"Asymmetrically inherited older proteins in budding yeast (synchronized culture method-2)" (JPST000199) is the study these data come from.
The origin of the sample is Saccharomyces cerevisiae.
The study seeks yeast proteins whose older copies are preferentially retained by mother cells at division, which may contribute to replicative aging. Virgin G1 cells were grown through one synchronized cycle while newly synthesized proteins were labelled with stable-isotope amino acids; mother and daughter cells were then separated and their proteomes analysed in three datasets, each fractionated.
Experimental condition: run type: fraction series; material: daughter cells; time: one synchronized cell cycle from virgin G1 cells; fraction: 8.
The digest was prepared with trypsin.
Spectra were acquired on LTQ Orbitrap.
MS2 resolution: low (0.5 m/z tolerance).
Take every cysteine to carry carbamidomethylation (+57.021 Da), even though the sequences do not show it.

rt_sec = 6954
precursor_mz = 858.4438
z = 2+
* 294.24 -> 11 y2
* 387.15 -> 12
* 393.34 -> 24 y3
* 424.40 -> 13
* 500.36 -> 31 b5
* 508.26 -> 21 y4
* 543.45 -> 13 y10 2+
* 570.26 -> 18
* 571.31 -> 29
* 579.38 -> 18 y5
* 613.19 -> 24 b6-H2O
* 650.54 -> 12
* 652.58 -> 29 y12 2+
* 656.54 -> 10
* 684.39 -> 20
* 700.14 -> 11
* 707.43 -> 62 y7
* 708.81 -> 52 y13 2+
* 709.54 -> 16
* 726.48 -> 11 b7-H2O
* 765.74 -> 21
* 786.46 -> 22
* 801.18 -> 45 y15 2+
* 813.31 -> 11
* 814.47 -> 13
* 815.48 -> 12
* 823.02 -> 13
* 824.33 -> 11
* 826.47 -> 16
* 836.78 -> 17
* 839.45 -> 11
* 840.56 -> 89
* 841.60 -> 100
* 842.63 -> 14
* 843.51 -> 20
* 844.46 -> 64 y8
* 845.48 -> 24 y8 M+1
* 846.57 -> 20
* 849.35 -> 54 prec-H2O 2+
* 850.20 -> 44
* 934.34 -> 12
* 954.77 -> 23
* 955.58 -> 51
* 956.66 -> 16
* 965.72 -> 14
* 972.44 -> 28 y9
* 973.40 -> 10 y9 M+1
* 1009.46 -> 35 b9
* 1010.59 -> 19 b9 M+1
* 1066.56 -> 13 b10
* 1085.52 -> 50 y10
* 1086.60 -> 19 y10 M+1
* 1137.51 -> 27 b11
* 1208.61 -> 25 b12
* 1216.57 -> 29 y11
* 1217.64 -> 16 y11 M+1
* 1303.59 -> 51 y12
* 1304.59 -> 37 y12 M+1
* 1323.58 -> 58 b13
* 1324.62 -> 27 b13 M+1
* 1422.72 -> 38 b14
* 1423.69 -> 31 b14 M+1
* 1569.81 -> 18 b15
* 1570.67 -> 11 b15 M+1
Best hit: DALLSMIQHGAADVFK
Reliability: very strong, 99%
Molecular formula: C76H122N20O23S
Intensity explained: 60%
Bond coverage: 14 of 15
Protein: ISWI chromatin-remodeling complex ATPase ISW1 (ISW1, P38144)
Position in protein: 669-684
Protein's organism: Saccharomyces cerevisiae
Observed mass: 1714.873 Da
Order not fixed by the main ion series: A2-L3